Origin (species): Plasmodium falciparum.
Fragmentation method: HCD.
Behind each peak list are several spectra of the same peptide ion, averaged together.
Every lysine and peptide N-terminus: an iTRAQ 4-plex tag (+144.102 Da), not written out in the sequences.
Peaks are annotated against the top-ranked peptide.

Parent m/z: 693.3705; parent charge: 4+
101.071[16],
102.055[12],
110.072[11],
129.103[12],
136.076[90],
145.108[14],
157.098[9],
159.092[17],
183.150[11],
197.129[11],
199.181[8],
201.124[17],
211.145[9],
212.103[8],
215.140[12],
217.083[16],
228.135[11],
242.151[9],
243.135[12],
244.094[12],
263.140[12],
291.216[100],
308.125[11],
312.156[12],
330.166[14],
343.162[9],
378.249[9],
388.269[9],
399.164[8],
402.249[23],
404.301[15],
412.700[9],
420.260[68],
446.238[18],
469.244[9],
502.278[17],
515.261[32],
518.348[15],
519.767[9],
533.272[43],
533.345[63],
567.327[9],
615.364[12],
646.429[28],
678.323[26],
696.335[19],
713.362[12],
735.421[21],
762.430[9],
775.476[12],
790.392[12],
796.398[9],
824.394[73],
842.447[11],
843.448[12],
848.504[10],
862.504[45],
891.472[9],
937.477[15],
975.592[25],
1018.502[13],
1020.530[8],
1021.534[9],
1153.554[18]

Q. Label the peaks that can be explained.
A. y1 +K (291.216), y2 +E (420.260), y3 +I (533.345), y4 +I (646.429), y5 +E (775.476), y6 +S (862.504), y7 +I (975.592), b3 +ETA (446.238), b4 +S (533.272), b5 +Y (696.335), b6 +Q (824.394), b7 +L (937.477), b9 +TD (1153.554), y2-H2O (402.249), b4-H2O (515.261), b5-H2O (678.323), a6 (796.398), internal LT-H2O (197.129), internal IS (201.124), internal LT (215.140), internal TD (217.083), internal QL (242.151), internal EI (243.135), internal LTD-H2O (312.156), internal LTD (330.166), immonium Q (101.071), immonium E (102.055), immonium Y (136.076), tag ion (145.108)

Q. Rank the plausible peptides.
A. ETASYQLTDISNNTLISEIIEK, near certain

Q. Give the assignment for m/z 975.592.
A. m/z 975.592 corresponds to y7, i.e. the last 7 residues (ISEIIEK), charge 1+.

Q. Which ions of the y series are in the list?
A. y1, y2, y3, y4, y5, y6 and y7.

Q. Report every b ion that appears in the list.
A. b3, b4, b5, b6, b7 and b9.